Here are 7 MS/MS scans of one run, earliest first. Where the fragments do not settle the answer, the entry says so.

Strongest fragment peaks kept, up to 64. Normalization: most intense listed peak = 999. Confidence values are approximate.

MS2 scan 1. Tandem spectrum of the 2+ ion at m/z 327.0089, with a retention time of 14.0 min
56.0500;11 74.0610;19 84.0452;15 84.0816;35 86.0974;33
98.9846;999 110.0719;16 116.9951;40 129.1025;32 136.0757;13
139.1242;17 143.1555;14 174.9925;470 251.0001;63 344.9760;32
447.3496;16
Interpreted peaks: none
Assignment: no confident match

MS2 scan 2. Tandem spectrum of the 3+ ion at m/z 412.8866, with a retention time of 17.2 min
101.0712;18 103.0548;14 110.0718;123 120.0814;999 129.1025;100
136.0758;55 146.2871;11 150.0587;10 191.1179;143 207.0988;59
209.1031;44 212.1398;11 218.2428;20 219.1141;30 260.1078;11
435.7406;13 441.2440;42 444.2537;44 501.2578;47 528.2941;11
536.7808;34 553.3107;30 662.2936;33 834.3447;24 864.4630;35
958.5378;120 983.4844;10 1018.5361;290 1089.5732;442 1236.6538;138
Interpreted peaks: y1 +M at 150.0587; y6^2 at 441.2440; y7 +H at 1018.5361; y8 +A at 1089.5732; b2 +FA at 219.1141; y2-18 at 260.1078; y6-17 at 864.4630; y7-17^2 at 501.2578; y8-17^2 at 536.7808; a2 at 191.1179; internal AH at 209.1031; imm(Q) at 101.0712; imm(H) at 110.0718; imm(F) at 120.0814; imm(Y) at 136.0758
Assignment: FAHYRRKQM
Probability: 90%
Other contenders: none found

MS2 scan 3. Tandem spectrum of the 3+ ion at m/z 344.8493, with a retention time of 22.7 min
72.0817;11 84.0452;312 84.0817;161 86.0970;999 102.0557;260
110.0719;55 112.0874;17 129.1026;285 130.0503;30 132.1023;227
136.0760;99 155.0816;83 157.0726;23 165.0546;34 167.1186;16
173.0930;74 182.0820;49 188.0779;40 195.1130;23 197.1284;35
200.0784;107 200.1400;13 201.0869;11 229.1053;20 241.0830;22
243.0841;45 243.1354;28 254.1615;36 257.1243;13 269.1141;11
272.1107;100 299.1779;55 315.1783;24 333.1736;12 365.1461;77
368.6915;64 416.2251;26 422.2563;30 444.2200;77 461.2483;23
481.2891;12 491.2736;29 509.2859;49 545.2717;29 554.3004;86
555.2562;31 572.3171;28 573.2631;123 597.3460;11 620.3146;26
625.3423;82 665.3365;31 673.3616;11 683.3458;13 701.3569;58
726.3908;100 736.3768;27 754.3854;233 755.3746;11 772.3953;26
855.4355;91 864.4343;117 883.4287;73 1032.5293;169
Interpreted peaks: none
Assignment: no reliable match

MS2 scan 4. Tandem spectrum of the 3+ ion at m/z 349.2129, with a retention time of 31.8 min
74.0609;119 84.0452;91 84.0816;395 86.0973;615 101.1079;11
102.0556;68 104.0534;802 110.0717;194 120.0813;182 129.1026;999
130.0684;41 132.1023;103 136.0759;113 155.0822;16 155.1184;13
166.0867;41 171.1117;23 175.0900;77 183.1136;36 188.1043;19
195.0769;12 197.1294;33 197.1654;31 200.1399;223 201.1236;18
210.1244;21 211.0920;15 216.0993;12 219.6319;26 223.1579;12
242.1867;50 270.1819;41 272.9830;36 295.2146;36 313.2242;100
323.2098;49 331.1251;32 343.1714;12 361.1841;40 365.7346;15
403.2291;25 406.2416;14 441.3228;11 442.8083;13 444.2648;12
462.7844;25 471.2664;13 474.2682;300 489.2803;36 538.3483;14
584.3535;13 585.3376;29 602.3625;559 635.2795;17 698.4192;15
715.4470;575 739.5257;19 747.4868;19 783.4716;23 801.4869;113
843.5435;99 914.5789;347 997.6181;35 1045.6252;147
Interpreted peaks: y1 +L at 132.1023; y3 +RD at 403.2291; y4 +A at 474.2682; y5 +K at 602.3625; y6 +I at 715.4470; y7 +K at 843.5435; y8 +A at 914.5789; b4 at 444.2648; y5-18 at 584.3535; y5-17 at 585.3376; y6-17 at 698.4192; a2 at 175.0900; precursor at 1045.6252; internal AK at 200.1399; internal KI at 242.1867; internal AKI at 313.2242; internal ARD at 343.1714; internal KARD at 471.2664; imm(K-17) at 84.0816; imm(L/I) at 86.0973; imm(K) at 101.1079; imm(M) at 104.0534
Assignment: MAKIKARDL
Probability: 99%
Other contenders: none found

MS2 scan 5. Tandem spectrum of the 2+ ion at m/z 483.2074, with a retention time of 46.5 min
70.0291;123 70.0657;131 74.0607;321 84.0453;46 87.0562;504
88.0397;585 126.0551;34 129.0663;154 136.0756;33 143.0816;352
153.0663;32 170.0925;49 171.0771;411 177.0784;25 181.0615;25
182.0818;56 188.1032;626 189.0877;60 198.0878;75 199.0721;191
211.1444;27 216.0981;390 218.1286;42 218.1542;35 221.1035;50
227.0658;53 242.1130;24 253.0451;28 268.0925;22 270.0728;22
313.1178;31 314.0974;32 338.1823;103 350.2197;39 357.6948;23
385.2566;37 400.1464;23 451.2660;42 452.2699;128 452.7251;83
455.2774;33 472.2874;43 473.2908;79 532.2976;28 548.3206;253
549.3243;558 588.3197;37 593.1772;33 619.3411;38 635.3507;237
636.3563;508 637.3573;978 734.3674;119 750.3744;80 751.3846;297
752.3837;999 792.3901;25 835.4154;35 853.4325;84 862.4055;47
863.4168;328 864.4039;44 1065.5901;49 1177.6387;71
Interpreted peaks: none
Assignment: no reliable match

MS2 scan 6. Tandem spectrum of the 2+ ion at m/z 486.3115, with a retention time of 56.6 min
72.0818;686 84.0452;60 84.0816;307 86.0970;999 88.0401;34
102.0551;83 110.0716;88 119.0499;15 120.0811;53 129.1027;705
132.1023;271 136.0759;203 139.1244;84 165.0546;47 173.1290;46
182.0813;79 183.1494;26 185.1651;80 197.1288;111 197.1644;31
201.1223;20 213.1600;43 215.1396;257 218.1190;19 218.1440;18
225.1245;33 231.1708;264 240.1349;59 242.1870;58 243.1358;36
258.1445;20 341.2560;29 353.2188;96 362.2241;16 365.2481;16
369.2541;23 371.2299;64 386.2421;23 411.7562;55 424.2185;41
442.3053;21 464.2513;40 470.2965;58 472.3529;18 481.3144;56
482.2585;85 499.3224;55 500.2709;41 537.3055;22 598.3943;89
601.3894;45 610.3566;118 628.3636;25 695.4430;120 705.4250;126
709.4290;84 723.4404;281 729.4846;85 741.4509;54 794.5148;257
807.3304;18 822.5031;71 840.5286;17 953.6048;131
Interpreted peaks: none
Assignment: not identified

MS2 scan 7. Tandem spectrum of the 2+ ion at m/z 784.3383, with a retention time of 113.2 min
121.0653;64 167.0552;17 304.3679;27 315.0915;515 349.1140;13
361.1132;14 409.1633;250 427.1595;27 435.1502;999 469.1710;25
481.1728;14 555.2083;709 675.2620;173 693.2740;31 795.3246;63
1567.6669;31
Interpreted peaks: none
Assignment: unknown

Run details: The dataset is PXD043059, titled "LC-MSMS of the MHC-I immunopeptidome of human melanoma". Species: Homo sapiens. Tissue or cell lysis in CHAPS buffer, MHC I immunoprecipitation with W6/32 antibody beads, acid elution, C18 stage-tip peptide isolation; nanoLC-MS/MS on Orbitrap (Q Exactive HF / HF-X), positive mode, data-dependent acquisition. Sample conditions: extract: MHC class I immunoprecipitated peptides. No enzymatic digestion preceded the measurement of these peptides.